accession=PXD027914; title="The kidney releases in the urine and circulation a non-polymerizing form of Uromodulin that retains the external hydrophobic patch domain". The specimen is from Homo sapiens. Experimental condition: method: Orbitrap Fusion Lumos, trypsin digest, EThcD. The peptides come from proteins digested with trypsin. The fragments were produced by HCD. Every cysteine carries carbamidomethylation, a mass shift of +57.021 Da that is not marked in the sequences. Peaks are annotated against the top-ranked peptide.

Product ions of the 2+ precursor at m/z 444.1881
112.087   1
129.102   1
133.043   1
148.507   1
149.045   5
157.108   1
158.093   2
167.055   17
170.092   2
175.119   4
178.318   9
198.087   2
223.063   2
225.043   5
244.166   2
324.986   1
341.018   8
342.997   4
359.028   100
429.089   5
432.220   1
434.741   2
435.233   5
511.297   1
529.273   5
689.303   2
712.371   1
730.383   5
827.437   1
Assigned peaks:
mz,ion
175.119,y1 +R
432.220,y4 +AGE
529.273,y5 +P
689.303,y6 +C
157.108,y1-H2O
158.093,y1-NH3
112.087,Imm-R-NH3
133.043,Imm-C(cam)
Matches:
  [Gln->pyro-Glu]-QSCPAGER (very likely)
Calculated mass: 886.3603 Da; Error: +1.5 ppm; Backbone bonds with an ion: 4 of 7; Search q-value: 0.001; Source protein: IgGFc-binding protein (FCGBP, Q9Y6R7); Position in protein: 839-846; Measured neutral mass: 886.362 Da